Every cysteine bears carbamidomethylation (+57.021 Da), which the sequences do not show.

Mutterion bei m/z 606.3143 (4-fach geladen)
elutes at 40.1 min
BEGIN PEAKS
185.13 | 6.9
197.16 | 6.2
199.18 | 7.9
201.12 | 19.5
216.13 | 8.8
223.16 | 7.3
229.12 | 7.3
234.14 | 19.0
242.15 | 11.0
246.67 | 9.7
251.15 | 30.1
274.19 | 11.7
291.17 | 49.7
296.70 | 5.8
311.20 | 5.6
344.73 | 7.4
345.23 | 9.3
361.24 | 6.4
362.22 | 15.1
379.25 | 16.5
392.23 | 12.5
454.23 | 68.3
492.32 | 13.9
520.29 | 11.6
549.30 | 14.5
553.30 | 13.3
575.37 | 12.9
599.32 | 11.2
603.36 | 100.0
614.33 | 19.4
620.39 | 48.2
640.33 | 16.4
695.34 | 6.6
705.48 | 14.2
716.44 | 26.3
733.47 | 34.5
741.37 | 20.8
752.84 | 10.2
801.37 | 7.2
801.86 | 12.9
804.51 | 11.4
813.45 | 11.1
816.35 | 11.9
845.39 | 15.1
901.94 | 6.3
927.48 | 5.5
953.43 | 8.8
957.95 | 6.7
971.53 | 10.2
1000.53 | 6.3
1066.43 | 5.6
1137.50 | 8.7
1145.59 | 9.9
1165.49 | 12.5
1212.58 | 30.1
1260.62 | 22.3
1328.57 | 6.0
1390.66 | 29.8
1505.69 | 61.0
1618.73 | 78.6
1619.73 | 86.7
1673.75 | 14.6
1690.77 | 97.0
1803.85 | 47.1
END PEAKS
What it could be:
1. KIHLQLANDEDRFTTSVYGSK | 0.99
Molecular formula: C106H168N30O35 | Theoretical neutral mass: 2421.2288 Da | Backbone bonds with an ion: 14 of 20 | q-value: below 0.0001 | Protein match: Glutamate decarboxylase (SMACR_12755, A0A8S8ZNC3) | Residues: 27-47 | Protein's organism: Sordaria macrospora | Order taken from the database: K1-L4, R12-T14, S20-K21
Peak labels:
185.13 internal LA
216.13 y2-H2O
223.16 internal IH-CO
234.14 y2
242.15 internal LQ
246.67 b4²⁺
251.15 internal IH
291.17 y3
361.24 b3-H2O
362.22 b3-NH3
454.23 y4
492.32 b4
553.30 y5
603.36 b5-NH3
620.39 b5
640.33 y6
695.34 y12²⁺
705.48 a6
716.44 b6-NH3
733.47 b6
741.37 y7
752.84 y13²⁺
801.37 y14-NH3²⁺
804.51 b7
845.39 y15²⁺
901.94 y16²⁺
1145.59 y10
1260.62 y11
1618.73 y14
1619.73 y14 isotope

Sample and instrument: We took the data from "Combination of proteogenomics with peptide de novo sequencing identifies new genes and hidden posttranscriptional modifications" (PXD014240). The origin of the sample is Sordaria macrospora. The digesting enzyme was trypsin.